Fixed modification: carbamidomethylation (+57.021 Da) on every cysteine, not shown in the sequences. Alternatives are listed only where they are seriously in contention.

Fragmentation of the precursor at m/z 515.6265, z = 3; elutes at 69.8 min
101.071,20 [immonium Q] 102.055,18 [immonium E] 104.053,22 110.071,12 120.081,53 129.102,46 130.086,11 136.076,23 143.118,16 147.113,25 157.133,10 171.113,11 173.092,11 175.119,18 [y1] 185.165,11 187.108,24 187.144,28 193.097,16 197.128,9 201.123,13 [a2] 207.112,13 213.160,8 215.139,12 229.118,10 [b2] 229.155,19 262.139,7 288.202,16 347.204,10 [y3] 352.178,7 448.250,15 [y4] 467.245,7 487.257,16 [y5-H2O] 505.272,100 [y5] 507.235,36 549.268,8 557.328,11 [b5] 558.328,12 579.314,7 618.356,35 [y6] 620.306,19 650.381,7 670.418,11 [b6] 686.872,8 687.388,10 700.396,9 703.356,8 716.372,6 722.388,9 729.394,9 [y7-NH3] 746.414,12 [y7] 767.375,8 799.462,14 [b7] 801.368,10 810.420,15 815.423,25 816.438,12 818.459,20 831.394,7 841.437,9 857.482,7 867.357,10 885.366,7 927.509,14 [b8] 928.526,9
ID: LDKVTLEQLGTATR (99%)
Chemical formula: C66H117N19O23 | Monoisotopic mass: 1543.8570 Da | Cleavages seen: 9 of 13 | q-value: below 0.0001 | Residues the ladder does not order: L1-D2, K3-T5, A12-T13

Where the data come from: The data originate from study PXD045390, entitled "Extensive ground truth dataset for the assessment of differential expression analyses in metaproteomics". Digestion: trypsin. How were the spectra acquired? On Orbitrap Exploris 480, using HCD.